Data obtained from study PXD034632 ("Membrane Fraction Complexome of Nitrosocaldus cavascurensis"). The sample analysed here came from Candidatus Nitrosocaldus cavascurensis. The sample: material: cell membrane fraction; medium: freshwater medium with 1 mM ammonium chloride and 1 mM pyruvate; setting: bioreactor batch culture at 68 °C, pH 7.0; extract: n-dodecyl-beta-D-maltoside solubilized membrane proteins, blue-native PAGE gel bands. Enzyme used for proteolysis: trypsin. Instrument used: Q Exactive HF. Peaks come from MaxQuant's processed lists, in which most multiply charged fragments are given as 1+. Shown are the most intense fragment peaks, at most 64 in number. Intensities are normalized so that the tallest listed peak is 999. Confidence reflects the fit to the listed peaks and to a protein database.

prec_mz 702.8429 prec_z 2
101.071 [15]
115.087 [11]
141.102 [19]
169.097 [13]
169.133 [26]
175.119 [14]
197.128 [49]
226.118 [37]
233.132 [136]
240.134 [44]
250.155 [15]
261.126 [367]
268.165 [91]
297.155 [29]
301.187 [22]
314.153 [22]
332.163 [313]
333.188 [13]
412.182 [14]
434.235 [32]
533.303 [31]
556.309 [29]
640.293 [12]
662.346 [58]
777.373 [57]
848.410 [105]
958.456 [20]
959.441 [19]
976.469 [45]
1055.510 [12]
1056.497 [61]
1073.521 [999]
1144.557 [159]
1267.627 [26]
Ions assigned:
y10: 1073.521
b2: 261.126
b3: 332.163
y11: 1144.557
a2: 233.132
y8: 848.410
b3-64: 268.165
y10-17: 1056.497
y6: 662.346
y7: 777.373
b2-64: 197.128
y9: 976.469
int(PQ): 226.118
y4: 434.235
y5: 533.303
int(APQ): 297.155
b3-18: 314.153
y9-18: 958.456
int(AP-28): 141.102
y9-17: 959.441
Q immonium: 101.071
y1: 175.119
int(PQAD): 412.182
y3: 333.188
int(AP): 169.097
y10-18: 1055.510
int(PQADEV): 640.293
Best match: M[+15.9949]LAPQADEVTASR
Certainty: 0.99
Mods: oxidation on M1 | Molecular formula: C57H97N17O22S | Mass error: -0.2 ppm | Share of listed intensity explained: 94% | Bonds covered: 10 of 12 | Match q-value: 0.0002 | Protein match: DUF1512 domain-containing protein (NCAV_1076, A0A2K5ARH6) | Protein positions: 148-160 | Species: Candidatus Nitrosocaldus | Measured neutral mass: 1403.671 Da | Residues the ladder does not order: M1-L2, A11-S12